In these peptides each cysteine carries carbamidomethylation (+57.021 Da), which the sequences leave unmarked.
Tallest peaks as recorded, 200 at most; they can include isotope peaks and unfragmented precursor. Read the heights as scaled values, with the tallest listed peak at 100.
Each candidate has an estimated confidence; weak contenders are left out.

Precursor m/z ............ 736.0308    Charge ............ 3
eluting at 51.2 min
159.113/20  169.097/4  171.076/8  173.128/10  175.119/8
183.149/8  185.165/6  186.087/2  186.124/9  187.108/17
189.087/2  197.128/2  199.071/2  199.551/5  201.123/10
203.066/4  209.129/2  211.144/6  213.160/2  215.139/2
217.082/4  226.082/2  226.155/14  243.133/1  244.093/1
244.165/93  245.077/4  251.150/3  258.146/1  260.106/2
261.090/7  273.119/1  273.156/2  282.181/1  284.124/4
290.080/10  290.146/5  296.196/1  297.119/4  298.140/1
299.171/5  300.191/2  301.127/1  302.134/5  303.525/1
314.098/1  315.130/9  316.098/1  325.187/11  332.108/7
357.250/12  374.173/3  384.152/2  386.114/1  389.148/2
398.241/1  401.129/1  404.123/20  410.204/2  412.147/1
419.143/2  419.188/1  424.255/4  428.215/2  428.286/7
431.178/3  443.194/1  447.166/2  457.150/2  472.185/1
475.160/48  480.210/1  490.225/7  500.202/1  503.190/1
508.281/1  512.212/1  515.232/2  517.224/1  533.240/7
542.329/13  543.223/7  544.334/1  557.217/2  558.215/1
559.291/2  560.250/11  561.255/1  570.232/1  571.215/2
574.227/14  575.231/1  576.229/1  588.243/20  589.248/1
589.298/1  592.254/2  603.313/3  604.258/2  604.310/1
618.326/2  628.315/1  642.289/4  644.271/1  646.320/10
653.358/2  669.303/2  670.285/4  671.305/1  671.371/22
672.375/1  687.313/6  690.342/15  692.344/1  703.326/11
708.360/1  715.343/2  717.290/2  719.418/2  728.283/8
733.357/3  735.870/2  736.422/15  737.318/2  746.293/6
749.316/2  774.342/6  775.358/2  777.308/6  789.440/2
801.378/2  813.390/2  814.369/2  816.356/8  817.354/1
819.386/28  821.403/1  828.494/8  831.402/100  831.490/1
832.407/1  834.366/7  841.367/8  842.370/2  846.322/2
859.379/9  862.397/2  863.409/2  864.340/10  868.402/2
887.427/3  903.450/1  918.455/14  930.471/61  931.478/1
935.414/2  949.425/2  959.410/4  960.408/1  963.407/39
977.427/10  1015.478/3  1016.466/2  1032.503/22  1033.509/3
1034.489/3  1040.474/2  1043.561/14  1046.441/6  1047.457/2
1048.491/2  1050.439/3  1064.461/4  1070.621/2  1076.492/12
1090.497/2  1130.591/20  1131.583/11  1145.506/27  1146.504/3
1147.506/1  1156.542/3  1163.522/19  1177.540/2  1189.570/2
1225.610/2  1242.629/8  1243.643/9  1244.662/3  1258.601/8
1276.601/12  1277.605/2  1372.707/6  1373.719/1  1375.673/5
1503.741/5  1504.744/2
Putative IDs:
1. VSDESGKMEISLVCENALPK - 99%
PTMs: only the fixed ones
Molecular formula: C92H156N24O34S2
Precursor error: +2.2 ppm
From protein: Putative gelsolin (G4VIJ1)
Position in protein: 277-296
Species: Schistosoma mansoni
Peak annotations: y7 (831.402), y2 (244.165), y8 (930.471), internal CENA (475.160), b9 (963.407), b11-H2O (1145.506), y6 (671.371), y10 (1130.591), internal CEN (404.123), a2 (159.113), b11 (1163.522), b2 (187.108), y9 (1043.561), y2-H2O (226.155), y5 (542.329), b12 (1276.601), b10 (1076.492), y3 (357.250), b7 (703.326), internal IS (201.123), internal CE (290.080), internal IS-CO (173.128), internal GK (186.124), internal ENA (315.130), b12-H2O (1258.601), b8-H2O (816.356), internal LP-CO (183.149), b8 (834.366), internal ME (261.090), internal SDE (332.108), y4 (428.286), internal LP (211.144), internal LV-CO (185.165), y12 (1372.707), internal NAL (299.171), y13 (1503.741), b3 (302.134), b13 (1375.673), internal DE (245.077), internal ES (217.082), internal SD (203.066), b3-H2O (284.124), b2-H2O (169.097), internal ENA-H2O (297.119), b4 (431.178), b11-H2O M+1 (1146.504), internal MEI (374.173), y7-NH3 (814.369), a9 (935.414), internal VC (260.106), y13 M+1 (1504.744), internal ENAL (428.215), internal EN-H2O (226.082), a10 (1048.491), internal ES-H2O (199.071), b6-H2O (557.217), internal NA (186.087), y7-H2O (813.390), internal SGK (273.156), internal ES-CO (189.087), internal EI-CO (215.139), internal VCE (389.148), b12 M+1 (1277.605), y6-H2O (653.358), internal SDES (419.143), internal LV (213.160), internal SLV (300.191), internal SDE-H2O (314.098), internal CEN-H2O (386.114), internal EN (244.093), internal EI (243.133), internal VCEN (503.190), b5-H2O (500.202), internal ALP (282.181), b6-H2O M+1 (558.215), y7 M+1 (832.407), y8 M+1 (931.478), b11-H2O M+2 (1147.506), y12 M+1 (1373.719), y6 M+1 (672.375), b8-H2O M+1 (817.354)

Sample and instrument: Sampled organism(s): Schistosoma mansoni. Sample details: material: esophageal fragment; time: adult, 45 days after mouse infection. The proteins were cleaved with trypsin.